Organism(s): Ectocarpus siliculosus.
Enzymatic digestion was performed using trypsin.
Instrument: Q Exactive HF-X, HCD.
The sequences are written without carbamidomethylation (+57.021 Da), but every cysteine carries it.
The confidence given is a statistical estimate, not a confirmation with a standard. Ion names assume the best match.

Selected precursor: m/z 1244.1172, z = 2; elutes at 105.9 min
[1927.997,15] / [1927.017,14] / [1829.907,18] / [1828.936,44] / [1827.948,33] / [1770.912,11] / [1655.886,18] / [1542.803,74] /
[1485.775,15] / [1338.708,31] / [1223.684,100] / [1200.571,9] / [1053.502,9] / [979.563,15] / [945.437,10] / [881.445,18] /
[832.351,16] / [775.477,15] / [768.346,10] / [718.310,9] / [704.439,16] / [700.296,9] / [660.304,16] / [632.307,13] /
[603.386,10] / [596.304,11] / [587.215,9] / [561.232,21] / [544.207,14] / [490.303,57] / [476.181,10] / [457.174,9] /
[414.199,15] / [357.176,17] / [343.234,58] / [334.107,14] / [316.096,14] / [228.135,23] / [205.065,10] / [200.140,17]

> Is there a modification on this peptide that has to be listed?
Yes, the peptide carries oxidation on M5.

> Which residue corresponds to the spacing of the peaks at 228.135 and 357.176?
Between the peaks lies a gap of 129.041, matching glutamate (E), for which the residue mass is 129.043.

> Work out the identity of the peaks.
343.234 y(3)
490.303 y(4)
603.386 y(5)
704.439 y(6)
775.477 y(7)
979.563 y(9)
1223.684 y(11)
1338.708 y(12)
1485.775 y(13)
1542.803 y(14)
1655.886 y(15)
1770.912 y(16)
1827.948 y(17)
1927.017 y(18)
228.135 b(2)
357.176 b(3)
414.199 b(4)
561.232 b(5)
660.304 b(6)
832.351 b(8)
945.437 b(9)
544.207 b(5)-17
596.304 b(6)-64
700.296 b(7)-17
200.140 a(2)
632.307 a(6)
205.065 internal GM[Oxidation]
316.096 internal EGM[Oxidation]-18
334.107 internal EGM[Oxidation]
1828.936 y(17) 13C

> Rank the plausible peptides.
- NLEGM[Oxidation]VGDIGFDPFGFATIFPVK (prob. 0.99)

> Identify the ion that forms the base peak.
What appears at m/z 1223.684 is y(11), namely the last 11 residues (PFGFATIFPVK), charge 1+.

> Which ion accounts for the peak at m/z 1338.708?
m/z 1338.708 is labelled y(12), which refers to the last 12 residues (DPFGFATIFPVK), charge 1+.